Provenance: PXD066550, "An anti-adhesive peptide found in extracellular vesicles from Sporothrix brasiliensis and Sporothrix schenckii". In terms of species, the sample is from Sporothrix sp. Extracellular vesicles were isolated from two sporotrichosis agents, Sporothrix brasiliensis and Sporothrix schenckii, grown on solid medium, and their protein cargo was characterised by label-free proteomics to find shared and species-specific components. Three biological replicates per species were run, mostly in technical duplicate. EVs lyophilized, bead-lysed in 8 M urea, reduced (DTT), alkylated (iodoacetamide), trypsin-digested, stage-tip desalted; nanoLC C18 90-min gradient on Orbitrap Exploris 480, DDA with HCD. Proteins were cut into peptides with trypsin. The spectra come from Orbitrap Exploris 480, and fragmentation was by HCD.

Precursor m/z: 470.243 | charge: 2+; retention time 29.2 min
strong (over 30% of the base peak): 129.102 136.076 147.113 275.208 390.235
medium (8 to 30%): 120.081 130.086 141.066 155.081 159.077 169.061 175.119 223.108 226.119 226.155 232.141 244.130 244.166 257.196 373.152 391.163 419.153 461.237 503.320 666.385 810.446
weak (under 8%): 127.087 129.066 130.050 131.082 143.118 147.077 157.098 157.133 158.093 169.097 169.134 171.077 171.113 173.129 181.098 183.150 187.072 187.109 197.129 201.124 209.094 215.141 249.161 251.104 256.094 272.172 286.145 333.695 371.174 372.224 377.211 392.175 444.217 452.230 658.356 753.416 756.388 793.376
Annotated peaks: 147.113 y(1) +K, 275.208 y(2) +K, 390.235 y(3) +D, 503.320 y(4) +I, 666.385 y(5) +Y, 333.695 y(5)(2+), 753.416 y(6) +S, 377.211 y(6)(2+), 810.446 y(7) +G, 187.072 b(2) +EG, 793.376 b(7), 129.102 y(1)-H2O, 130.086 y(1)-NH3, 257.196 y(2)-H2O, 372.224 y(3)-H2O, 169.061 b(2)-H2O, 256.094 b(3)-H2O, 419.153 b(4)-H2O, 159.077 a(2), 461.237 p-H2O(2+), 223.108 internal-SY-CO, 244.130 internal-DK, 251.104 internal-SY, 136.076 Imm-Y
Proposed sequence: EGSYIDKK
Assignment confidence: near certain, 99%
Theoretical neutral mass: 938.4709 Da; Share of listed intensity explained: 64%; Bond coverage: 7 of 7; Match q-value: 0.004; Order not fixed by the main ion series: none